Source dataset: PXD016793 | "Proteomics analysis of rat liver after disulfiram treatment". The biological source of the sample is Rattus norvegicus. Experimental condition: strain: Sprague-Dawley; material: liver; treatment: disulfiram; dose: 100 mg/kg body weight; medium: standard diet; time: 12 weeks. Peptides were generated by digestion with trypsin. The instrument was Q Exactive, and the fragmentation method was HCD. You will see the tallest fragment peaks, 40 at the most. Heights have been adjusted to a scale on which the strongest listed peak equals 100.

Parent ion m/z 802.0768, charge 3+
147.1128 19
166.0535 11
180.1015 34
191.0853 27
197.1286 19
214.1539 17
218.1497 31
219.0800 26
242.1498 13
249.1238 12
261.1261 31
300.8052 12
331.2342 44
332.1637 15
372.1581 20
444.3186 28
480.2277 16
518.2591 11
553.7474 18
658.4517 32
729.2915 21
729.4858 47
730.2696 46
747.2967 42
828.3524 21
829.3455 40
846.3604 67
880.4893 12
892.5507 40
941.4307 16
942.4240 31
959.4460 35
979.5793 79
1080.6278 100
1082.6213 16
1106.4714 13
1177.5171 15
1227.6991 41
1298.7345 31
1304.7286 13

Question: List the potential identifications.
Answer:
1. QLM[+15.9949]DNEVLM[+15.9949]AFTSYATIILAK | secure

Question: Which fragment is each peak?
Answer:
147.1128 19 y1
166.0535 11 none
180.1015 34 none
191.0853 27 internal M[+15.9949]A-CO
197.1286 19 none
214.1539 17 a2
218.1497 31 y2
219.0800 26 internal M[+15.9949]A
242.1498 13 b2
249.1238 12 internal FT
261.1261 31 internal LM[+15.9949]
300.8052 12 none
331.2342 44 y3
332.1637 15 internal LM[+15.9949]A
372.1581 20 b3-NH3
444.3186 28 y4
480.2277 16 none
518.2591 11 none
553.7474 18 none
658.4517 32 y6
729.2915 21 b6-H2O
729.4858 47 y7
730.2696 46 b6-NH3
747.2967 42 b6
828.3524 21 b7-H2O
829.3455 40 b7-NH3
846.3604 67 b7
880.4893 12 none
892.5507 40 y8
941.4307 16 b8-H2O
942.4240 31 b8-NH3
959.4460 35 b8
979.5793 79 y9
1080.6278 100 y10
1082.6213 16 none
1106.4714 13 none
1177.5171 15 b10
1227.6991 41 y11
1298.7345 31 y12
1304.7286 13 none

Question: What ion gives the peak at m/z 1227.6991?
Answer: The annotation at m/z 1227.6991 is y11, which stands for the last 11 residues (FTSYATIILAK), charge 1+.

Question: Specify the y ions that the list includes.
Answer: y1, y2, y3, y4, y6, y7, y8, y9, y10, y11 and y12.

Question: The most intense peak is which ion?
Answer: The ion at m/z 1080.6278 is y10, corresponding to the last 10 residues (TSYATIILAK), charge 1+.